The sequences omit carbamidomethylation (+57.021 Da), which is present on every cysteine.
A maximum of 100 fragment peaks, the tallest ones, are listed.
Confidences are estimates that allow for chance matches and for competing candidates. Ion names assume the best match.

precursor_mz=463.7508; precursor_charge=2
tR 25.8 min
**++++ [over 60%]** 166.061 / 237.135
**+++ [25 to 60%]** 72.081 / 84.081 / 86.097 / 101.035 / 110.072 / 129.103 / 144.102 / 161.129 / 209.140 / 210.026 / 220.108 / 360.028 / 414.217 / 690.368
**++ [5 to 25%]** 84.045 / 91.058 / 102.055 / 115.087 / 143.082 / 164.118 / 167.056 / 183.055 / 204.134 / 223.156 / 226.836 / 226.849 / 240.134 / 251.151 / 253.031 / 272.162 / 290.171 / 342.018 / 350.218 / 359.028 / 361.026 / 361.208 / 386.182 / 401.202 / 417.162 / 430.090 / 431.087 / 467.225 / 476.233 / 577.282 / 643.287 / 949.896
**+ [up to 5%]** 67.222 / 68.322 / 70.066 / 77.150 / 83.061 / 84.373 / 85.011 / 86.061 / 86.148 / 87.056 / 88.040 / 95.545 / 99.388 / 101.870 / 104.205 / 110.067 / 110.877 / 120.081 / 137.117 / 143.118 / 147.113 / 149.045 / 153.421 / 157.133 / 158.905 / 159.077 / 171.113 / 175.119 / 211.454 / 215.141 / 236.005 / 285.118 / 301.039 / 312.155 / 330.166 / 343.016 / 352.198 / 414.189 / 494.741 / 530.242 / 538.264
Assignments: 161.129: y1 +K(+14.02) | 290.171: y2 +E | 361.208: y3 +A | 476.233: y4 +D | 577.282: y5 +T | 690.368: y6 +L | 414.217: y7++ +H | 237.135: b2 +VH | 350.218: b3 +L | 143.118: y1-H2O | 144.102: y1-NH3 | 272.162: y2-H2O | 209.140: a2 | 215.141: int. LT | 223.156: int. HL-CO | 251.151: int. HL | 312.155: int. LTD-H2O | 330.166: int. LTD | 352.198: int. HLT | 401.202: int. LTDA | 417.162: int. TDAE | 467.225: int. HLTD | 72.081: imm. V | 84.045: imm. E-H2O | 86.097: imm. L/I | 88.040: imm. D | 102.055: imm. E | 110.072: imm. H
Ranked matches:
#1 VHLTDAEK(+14.02) - fairly high, 85%
Mods: methylation on K8
Chemical formula: C40H67N11O14
Calculated monoisotopic mass: 925.4869 Da
Share of listed intensity explained: 53%

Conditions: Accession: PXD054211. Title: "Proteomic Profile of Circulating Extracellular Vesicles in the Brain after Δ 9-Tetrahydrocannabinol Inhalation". The origin of the sample is Rattus norvegicus. Sample conditions: strain: Wistar; material: cerebrospinal fluid extracellular vesicles; extract: size-exclusion EV isolation, RIPA lysis, tryptic digest. For digestion, trypsin was used. The mass spectrometer was Q Exactive HF-X.